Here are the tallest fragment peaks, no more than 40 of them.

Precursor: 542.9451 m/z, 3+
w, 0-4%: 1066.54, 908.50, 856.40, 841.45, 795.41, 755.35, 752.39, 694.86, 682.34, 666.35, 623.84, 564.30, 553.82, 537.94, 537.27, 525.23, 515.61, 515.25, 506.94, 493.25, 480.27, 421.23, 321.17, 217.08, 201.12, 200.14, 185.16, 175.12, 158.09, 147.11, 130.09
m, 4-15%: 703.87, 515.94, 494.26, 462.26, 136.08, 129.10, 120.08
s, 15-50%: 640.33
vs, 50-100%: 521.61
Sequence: RTM[+15.9949]RPLTDFGFGGR
Confidence in the match: 0.90
Precursor error: +2.3 ppm; Share of listed intensity explained: 64%; Backbone bonds with an ion: 6 of 13; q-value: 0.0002; Protein's organism: Pisum sativum; Neutral mass: 1625.813 Da; Order taken from the database: R1-R4, P5-L6, G10-G13
Fragment ions: 175.12 -> y1, 493.25 -> y5, 640.33 -> y6, 755.35 -> y7, 856.40 -> y8, 1066.54 -> y10, 494.26 -> b8²⁺, 158.09 -> y1-NH3, 321.17 -> b5-NH3²⁺, 521.61 -> precursor-CH4SO³⁺, 537.27 -> precursor-NH3³⁺, 120.08 -> imm(F)

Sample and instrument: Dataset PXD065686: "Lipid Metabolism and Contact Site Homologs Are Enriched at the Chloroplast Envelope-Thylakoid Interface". The analysed material came from Lathyrus oleraceus. Conditions of this sample: material: chloroplast membrane fraction; extract: sucrose gradient membrane fraction, in-gel tryptic digest. The digestion used trypsin. These spectra were measured on Orbitrap Eclipse.